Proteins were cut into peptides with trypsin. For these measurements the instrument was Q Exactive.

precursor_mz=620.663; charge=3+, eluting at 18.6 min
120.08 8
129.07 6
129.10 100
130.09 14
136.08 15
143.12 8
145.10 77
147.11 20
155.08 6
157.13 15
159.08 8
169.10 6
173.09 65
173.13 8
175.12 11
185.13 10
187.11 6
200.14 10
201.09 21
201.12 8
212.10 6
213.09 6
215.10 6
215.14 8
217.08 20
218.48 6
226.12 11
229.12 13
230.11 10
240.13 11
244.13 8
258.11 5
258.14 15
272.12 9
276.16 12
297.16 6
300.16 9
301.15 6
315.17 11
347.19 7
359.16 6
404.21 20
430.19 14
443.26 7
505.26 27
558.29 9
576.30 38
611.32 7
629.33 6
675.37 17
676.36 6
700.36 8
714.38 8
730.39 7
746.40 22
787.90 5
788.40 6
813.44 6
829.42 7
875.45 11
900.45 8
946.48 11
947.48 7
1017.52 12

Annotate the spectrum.
147.11: y1 +K
276.16: y2 +E
347.19: y3 +A
404.21: y4 +G
505.26: y5 +T
576.30: y6 +A
675.37: y7 +V
746.40: y8 +A
875.45: y9 +E
946.48: y10 +A
1017.52: y11 +A
730.39: y15(2+)
787.90: y16(2+) +D
173.09: b2 +TA
129.10: y1-18
130.09: y1-17
258.14: y2-18
244.13: y5-18(2+)
558.29: y6-18
155.08: b2-18
145.10: a2
129.07: int(GA)
157.13: int(AI-28)
159.08: int(TG)
185.13: int(AI)
200.14: int(AK)
201.09: int(AE)
201.12: int(ID-28)
212.10: int(ATG-18)
229.12: int(ID)
230.11: int(ATG)
258.11: int(GAE)
272.12: int(AAE)
300.16: int(AID)
301.15: int(ATGA)
315.17: int(DAK)
359.16: int(TGAE)
430.19: int(DAKD)
443.26: int(AKDK)
788.40: y16(2+) 13C

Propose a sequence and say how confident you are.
{"TAIDAKDKAAEAVATGAEK": "99%"}